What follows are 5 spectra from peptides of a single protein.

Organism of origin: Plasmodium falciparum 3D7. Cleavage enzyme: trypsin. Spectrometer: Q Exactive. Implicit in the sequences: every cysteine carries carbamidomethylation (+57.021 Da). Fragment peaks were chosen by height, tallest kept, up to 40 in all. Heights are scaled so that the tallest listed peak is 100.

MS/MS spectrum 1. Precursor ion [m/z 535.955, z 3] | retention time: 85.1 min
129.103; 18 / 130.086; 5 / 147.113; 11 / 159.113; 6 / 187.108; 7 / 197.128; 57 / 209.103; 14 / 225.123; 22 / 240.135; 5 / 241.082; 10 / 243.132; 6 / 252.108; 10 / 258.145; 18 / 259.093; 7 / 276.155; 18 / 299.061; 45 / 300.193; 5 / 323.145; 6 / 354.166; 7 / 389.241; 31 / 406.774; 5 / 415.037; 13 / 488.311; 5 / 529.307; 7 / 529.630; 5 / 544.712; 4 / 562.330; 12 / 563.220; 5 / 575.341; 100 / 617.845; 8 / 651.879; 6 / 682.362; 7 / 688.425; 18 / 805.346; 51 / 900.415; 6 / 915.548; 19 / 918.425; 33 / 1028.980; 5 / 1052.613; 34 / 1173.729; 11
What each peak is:
147.11  y1+
276.16  y2+
389.24  y3+
488.31  y4+
575.34  y5+
688.43  y6+
915.55  y8+
1052.61  y9+
562.33  y10++
225.12  b2+
354.17  b3+
805.35  b7+
918.43  b8+
129.10  y1-H2O+
130.09  y1-NH3+
258.15  y2-H2O+
617.85  y11-H2O++
682.36  y12-H2O++
900.42  b8-H2O+
197.13  a2+
159.11  int. SV-CO
187.11  int. SV
209.10  int. AH
241.08  int. EE-H2O
243.13  int. LE
252.11  int. HN
259.09  int. EE
300.19  int. ISV
323.15  int. AHN
Candidates, best first:
- (pyro)-QLEEAHNLISVLEK: 99%

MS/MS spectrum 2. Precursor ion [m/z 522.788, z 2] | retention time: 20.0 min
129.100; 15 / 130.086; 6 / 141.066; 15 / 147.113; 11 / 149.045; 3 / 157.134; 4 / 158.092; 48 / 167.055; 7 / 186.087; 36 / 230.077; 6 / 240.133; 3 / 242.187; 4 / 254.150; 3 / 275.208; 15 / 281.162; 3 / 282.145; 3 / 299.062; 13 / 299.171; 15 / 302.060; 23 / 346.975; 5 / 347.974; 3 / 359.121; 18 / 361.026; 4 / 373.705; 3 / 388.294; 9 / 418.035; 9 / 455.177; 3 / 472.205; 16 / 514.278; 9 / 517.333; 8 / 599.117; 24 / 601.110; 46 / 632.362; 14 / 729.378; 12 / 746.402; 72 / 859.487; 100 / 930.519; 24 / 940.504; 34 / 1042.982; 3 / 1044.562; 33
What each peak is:
147.11  y1+
275.21  y2+
388.29  y3+
517.33  y4+
632.36  y5+
746.40  y6+
373.71  y6++
859.49  y7+
930.52  y8+
186.09  b2+
299.17  b3+
130.09  y1-NH3+
729.38  y6-NH3+
281.16  b3-H2O+
282.15  b3-NH3+
158.09  a2+
514.28  prec-NH3++
1044.56  prec+
230.08  int. ND
242.19  int. IK
359.12  int. NDE
472.21  int. LNDE
Candidates, best first:
- NALNDEIKK: 99%

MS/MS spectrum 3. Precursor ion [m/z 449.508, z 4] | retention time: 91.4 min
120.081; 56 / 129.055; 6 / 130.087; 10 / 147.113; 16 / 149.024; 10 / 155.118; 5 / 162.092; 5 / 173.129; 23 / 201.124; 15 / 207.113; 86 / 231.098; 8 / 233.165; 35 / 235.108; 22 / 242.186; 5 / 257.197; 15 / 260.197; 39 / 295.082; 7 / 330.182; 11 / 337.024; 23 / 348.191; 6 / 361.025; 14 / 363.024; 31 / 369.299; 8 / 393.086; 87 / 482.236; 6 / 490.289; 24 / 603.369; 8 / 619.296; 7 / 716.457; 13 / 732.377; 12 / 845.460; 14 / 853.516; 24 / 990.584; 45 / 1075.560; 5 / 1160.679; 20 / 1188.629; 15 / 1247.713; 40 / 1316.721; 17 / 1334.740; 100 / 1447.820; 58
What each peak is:
147.11  y1+
260.20  y2+
490.29  y4+
603.37  y5+
716.46  y6+
853.52  y7+
990.58  y8+
1160.68  y10+
1247.71  y11+
1334.74  y12+
1447.82  y13+
201.12  b2+
348.19  b3+
130.09  y1-NH3+
242.19  y2-H2O+
1316.72  y12-H2O+
330.18  b3-H2O+
173.13  a2+
207.11  int. SF-CO
231.10  int. TE
235.11  int. SF
120.08  immonium F
Candidates, best first:
- LSFLSSGLHHLITELK: 99%

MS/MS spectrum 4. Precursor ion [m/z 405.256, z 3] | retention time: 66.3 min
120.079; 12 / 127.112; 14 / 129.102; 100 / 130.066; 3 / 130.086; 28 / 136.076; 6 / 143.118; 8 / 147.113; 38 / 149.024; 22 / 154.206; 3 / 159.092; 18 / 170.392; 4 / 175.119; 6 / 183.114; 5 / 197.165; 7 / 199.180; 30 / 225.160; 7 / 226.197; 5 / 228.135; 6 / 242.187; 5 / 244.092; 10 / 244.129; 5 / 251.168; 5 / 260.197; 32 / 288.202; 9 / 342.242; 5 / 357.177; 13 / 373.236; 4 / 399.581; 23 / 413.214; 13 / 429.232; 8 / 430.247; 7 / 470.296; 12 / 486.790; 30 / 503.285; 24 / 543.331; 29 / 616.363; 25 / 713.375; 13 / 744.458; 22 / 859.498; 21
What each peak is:
147.11  y1+
260.20  y2+
503.29  y4+
616.36  y5+
744.46  y6+
859.50  y7+
430.25  y7++
486.79  y8++
543.33  y9++
242.19  b2+
470.30  b4+
129.10  y1-H2O+
130.09  y1-NH3+
225.16  b2-NH3+
399.58  prec-NH3+++
228.14  int. IN
244.09  int. NE
244.13  int. DK
357.18  int. INE
Candidates, best first:
- KLLDKINEIK: 99%

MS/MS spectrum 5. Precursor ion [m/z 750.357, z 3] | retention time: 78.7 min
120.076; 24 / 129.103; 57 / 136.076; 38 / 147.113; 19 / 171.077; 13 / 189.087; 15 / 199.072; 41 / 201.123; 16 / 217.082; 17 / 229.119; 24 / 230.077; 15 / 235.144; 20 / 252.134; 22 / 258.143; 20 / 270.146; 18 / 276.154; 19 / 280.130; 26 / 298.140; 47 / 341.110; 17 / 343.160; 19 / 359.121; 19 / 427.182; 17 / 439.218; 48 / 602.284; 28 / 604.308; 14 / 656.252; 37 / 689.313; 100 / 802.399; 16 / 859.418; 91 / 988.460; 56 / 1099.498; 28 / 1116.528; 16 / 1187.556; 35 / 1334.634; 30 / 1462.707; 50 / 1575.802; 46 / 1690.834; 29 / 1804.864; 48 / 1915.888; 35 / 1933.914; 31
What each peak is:
147.11  y1+
276.15  y2+
439.22  y3+
602.28  y4+
689.31  y5+
802.40  y6+
859.42  y7+
988.46  y8+
1116.53  y9+
1187.56  y10+
1334.63  y11+
1462.71  y12+
1575.80  y13+
1690.83  y14+
1804.86  y15+
1933.91  y16+
217.08  b2+
129.10  y1-H2O+
258.14  y2-H2O+
1099.50  y9-NH3+
1915.89  y16-H2O+
199.07  b2-H2O+
298.14  b3-H2O+
427.18  b4-H2O+
656.25  b6-H2O+
189.09  a2+
201.12  int. IS
229.12  int. VE
230.08  int. ND
341.11  int. END-H2O
343.16  int. VEN
359.12  int. END
136.08  immonium Y
Candidates, best first:
- ESVENDIKFAQEGISYYEK: 99%

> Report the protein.
Merozoite surface protein 1 (MSP1, Q8I0U8).